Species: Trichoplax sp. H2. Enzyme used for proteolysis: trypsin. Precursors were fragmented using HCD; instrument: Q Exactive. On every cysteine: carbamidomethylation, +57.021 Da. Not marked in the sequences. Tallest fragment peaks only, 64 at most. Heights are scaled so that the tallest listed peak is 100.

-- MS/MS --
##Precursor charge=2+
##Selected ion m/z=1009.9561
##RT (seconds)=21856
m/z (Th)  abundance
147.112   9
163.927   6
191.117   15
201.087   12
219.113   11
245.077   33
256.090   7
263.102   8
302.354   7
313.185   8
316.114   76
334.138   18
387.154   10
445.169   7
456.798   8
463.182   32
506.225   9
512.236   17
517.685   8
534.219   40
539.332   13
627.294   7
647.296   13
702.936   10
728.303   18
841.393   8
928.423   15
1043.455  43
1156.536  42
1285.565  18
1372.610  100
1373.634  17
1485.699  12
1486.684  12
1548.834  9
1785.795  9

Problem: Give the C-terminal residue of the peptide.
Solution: Lysine [K].

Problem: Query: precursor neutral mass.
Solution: It is 2017.898 Da, since (m/z − 1.00728) × 2 gives that value.

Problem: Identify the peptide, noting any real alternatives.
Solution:
* AFDEAISELDSLSEDSYK: 99%

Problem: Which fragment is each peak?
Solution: 147.11 = y1; 191.12 = a2; 201.09 = int. EA; 219.11 = b2; 245.08 = int. DE; 263.10 = int. FD; 316.11 = int. DEA; 334.14 = b3; 445.17 = b4-18; 463.18 = b4; 506.23 = a5; 512.24 = y4; 534.22 = b5; 647.30 = b6; 728.30 = y6; 841.39 = y7; 928.42 = y8; 1043.46 = y9; 1156.54 = y10; 1285.57 = y11; 1372.61 = y12; 1485.70 = y13